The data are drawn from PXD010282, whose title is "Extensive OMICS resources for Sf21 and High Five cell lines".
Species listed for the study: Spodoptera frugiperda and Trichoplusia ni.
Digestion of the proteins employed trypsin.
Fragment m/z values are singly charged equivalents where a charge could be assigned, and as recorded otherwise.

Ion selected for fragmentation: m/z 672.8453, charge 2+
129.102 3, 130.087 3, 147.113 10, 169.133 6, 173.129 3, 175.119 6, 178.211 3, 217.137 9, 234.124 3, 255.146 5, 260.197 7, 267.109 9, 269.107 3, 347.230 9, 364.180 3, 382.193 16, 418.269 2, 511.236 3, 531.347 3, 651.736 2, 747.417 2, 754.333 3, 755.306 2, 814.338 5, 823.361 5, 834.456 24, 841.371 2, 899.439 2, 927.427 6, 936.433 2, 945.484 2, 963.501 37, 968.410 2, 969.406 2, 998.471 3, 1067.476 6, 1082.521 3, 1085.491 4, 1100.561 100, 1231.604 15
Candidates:
1. LMHESSELASIK, confident
Elemental formula: C57H97N15O20S; Theoretical neutral mass: 1343.6755 Da; Precursor error: +0.4 ppm; Matched intensity: 85%; Bond coverage: 10 of 11; Measured neutral mass: 1343.676 Da; Order not shown by the fragments: S6-E7
Peaks accounted for: 1100.561 = y10, 963.501 = y9, 834.456 = y8, 382.193 = b3, 1231.604 = y11, 147.113 = y1, 267.109 = int HE, 217.137 = a2, 347.230 = y3, 260.197 = y2, 1067.476 = b10-H2O, 927.427 = b8, 814.338 = b7, 1085.491 = b10, 130.087 = y1-NH3, 129.102 = y1-H2O, 364.180 = b3-H2O, 269.107 = int MH, 511.236 = b4, 531.347 = y5, 998.471 = b9, 747.417 = y7, 945.484 = y9-H2O, 418.269 = y4